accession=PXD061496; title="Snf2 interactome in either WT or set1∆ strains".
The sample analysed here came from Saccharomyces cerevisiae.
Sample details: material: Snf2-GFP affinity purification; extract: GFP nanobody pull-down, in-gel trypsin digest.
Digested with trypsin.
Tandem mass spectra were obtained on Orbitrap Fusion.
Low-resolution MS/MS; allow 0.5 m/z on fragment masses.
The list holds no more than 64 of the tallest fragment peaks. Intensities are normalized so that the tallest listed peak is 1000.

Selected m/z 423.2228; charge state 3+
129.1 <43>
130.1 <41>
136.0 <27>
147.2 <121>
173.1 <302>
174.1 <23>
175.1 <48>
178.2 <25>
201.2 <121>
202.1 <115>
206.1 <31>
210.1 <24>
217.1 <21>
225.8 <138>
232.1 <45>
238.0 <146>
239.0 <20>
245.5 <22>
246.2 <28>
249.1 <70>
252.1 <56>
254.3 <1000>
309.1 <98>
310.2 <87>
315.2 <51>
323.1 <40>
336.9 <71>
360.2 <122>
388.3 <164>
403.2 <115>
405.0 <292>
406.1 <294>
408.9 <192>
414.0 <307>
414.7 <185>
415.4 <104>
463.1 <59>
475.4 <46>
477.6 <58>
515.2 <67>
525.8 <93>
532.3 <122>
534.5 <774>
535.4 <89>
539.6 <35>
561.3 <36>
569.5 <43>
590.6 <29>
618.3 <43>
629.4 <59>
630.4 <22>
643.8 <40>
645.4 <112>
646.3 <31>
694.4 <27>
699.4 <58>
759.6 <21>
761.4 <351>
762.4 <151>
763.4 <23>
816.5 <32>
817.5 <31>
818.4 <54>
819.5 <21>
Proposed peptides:
- SINHPPD(+57.02)FKR | 70%
Precursor neutral mass: 1266.647 Da
Peak labels:
129.1 <43> [unassigned]
130.1 <41> [unassigned]
136.0 <27> [unassigned]
147.2 <121> [unassigned]
173.1 <302> [a2]
174.1 <23> [unassigned]
175.1 <48> [y1]
178.2 <25> [unassigned]
201.2 <121> [b2]
202.1 <115> [unassigned]
206.1 <31> [unassigned]
210.1 <24> [unassigned]
217.1 <21> [unassigned]
225.8 <138> [y3++]
232.1 <45> [unassigned]
238.0 <146> [unassigned]
239.0 <20> [unassigned]
245.5 <22> [unassigned]
246.2 <28> [unassigned]
249.1 <70> [unassigned]
252.1 <56> [unassigned]
254.3 <1000> [unassigned]
309.1 <98> [unassigned]
310.2 <87> [unassigned]
315.2 <51> [b3]
323.1 <40> [unassigned]
336.9 <71> [unassigned]
360.2 <122> [y5++]
388.3 <164> [unassigned]
403.2 <115> [unassigned]
405.0 <292> [unassigned]
406.1 <294> [unassigned]
408.9 <192> [y6++]
414.0 <307> [unassigned]
414.7 <185> [unassigned]
415.4 <104> [unassigned]
463.1 <59> [unassigned]
475.4 <46> [unassigned]
477.6 <58> [unassigned]
515.2 <67> [unassigned]
525.8 <93> [unassigned]
532.3 <122> [unassigned]
534.5 <774> [y8++]
535.4 <89> [unassigned]
539.6 <35> [unassigned]
561.3 <36> [unassigned]
569.5 <43> [unassigned]
590.6 <29> [unassigned]
618.3 <43> [unassigned]
629.4 <59> [unassigned]
630.4 <22> [unassigned]
643.8 <40> [unassigned]
645.4 <112> [unassigned]
646.3 <31> [unassigned]
694.4 <27> [unassigned]
699.4 <58> [unassigned]
759.6 <21> [unassigned]
761.4 <351> [unassigned]
762.4 <151> [unassigned]
763.4 <23> [unassigned]
816.5 <32> [y6]
817.5 <31> [unassigned]
818.4 <54> [b7]
819.5 <21> [b7 13C]